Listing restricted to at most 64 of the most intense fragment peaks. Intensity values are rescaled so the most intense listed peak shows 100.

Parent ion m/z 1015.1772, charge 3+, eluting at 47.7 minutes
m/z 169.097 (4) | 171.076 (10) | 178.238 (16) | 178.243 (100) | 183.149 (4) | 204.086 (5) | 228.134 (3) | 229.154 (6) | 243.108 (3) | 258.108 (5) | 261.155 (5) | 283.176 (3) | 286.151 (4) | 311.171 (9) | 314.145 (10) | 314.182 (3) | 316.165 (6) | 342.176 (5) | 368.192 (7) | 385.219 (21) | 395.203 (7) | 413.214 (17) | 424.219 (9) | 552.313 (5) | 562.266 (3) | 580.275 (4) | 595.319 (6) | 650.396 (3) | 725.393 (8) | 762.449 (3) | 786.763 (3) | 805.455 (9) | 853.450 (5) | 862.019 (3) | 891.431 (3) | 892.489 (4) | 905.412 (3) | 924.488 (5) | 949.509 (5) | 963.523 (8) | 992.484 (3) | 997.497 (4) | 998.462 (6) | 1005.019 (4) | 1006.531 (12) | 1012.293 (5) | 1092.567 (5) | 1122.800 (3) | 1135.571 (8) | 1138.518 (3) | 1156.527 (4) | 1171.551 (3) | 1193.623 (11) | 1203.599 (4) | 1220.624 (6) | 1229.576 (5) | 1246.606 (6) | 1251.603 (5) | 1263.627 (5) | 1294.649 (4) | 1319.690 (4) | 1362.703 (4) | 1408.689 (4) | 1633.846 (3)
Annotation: 261.155 = y2, 424.219 = y3, 595.319 = y4, 805.455 = y6, 892.489 = y7, 949.509 = y8, 1006.531 = y9, 1135.571 = y10, 1263.627 = y11, 1362.703 = y12, 1633.846 = y15, 314.145 = b5, 413.214 = b6, 891.431 = b10, 992.484 = b11, 1246.606 = y11-NH3, 395.203 = b6-H2O, 286.151 = a5, 385.219 = a6, 228.134 = int AGV, 243.108 = int GGAG, 316.165 = int PAF, 580.275 = int PAFYT
First choice: AGGAGVPAFYTPTGYGTLVQEGGSPIK[+43.0058]YNK
P(correct): 90%
Runners-up: -
Modifications: carbamylation on K27
Mass error: +0.4 ppm
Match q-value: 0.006
Protein: Succinyl-CoA:3-ketoacid coenzyme A transferase 1, mitochondrial (OXCT1, P55809)
Location: 147-176
Measured neutral mass: 3042.510 Da
Order taken from the database: A1-G5, P7-Y10, P12-Y15, G16-L18, P25-I26, N29-K30

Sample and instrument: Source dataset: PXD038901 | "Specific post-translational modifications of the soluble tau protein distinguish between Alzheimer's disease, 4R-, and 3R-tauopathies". organism=Homo sapiens. Recorded for this sample: material: post mortem brain cortex. Peptides were generated by digestion with trypsin. Run on Orbitrap Fusion Lumos, fragmented with HCD.